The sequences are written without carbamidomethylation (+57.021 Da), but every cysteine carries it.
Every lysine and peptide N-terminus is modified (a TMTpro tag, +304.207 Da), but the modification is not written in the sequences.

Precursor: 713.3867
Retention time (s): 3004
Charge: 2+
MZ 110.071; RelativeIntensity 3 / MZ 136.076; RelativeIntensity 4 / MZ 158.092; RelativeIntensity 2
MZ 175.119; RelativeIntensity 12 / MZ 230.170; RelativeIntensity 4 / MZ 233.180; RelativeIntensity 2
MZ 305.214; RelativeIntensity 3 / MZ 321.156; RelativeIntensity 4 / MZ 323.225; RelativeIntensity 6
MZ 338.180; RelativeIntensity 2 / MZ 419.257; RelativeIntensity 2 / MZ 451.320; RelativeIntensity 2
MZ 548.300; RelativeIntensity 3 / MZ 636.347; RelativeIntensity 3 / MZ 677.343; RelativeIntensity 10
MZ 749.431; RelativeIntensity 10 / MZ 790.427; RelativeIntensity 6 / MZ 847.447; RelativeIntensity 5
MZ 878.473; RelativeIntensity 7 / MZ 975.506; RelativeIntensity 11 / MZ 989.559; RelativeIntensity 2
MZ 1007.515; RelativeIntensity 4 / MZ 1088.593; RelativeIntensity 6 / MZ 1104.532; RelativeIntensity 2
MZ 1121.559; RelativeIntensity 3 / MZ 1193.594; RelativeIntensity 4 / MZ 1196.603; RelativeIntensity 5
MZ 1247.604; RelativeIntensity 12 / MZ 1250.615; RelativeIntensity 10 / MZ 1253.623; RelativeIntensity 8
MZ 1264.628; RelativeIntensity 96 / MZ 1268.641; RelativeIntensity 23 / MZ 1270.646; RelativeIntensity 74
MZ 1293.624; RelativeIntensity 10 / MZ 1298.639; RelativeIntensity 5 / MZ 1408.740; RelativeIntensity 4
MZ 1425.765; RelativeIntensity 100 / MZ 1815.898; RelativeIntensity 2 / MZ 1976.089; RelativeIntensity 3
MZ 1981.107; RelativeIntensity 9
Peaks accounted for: y1 = 175.119 | y2 = 338.180 | y5 = 636.347 | y6 = 749.431 | y7 = 878.473 | y8 = 1007.515 | b1 = 419.257 | b2 = 548.300 | b3 = 677.343 | b4 = 790.427 | b5 = 847.447 | b6 = 975.506 | b7 = 1088.593 | y1-NH3 = 158.092 | y2-NH3 = 321.156 | p = 1425.765 | immonium Y = 136.076 | tag ion = 305.214
Top hit: NEELGQLYR
ID confidence: high, 99%
PTMs: only the fixed ones
Calculated monoisotopic mass: 1424.7584 Da
Precursor error: +0.3 ppm
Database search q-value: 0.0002
Protein match: Pyridoxine-5'-phosphate oxidase (Pnpo, O88794)
Location: 188-196
Precursor neutral mass: 1424.759 Da

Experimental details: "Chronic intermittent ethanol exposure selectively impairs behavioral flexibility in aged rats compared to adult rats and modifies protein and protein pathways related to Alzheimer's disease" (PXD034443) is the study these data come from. Species of origin: Rattus norvegicus. Conditions of this sample: material: hippocampus; time: young adult (8 weeks old at start); tmt mix: ethanol gavage and water gavage rats; fraction: 16. The digestion used trypsin. Mass spectrometer used: Q Exactive HF.